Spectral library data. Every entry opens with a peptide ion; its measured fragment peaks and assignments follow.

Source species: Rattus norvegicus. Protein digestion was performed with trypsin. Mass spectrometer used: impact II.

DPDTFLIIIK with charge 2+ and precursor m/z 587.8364
<pre>
176.119;44
185.091;98 "a2"
185.131;26
187.090;25
197.125;58
211.147;26
213.086;31 "b2"
217.079;29
228.182;42
293.073;24
326.143;34
328.116;73 "b3"
334.105;26
344.114;45
362.199;34
364.145;49
373.255;30
373.280;47 "y3"
429.161;66 "b4"
476.291;34
477.232;27 "DTFL internal"
479.238;25
486.365;29 "y4"
530.323;56 "y9^2+"
552.321;24
555.387;27
576.232;40 "b5"
590.311;40
599.440;94 "y5"
608.235;25
659.380;34
671.303;27 "b6-H2O"
687.367;51 "PDTFLI internal"
687.808;29
689.303;26 "b6"
782.448;30
802.393;49 "b7"
803.382;25
847.554;27 "y7"
962.586;100 "y8"
</pre>
Posterior probability: 99%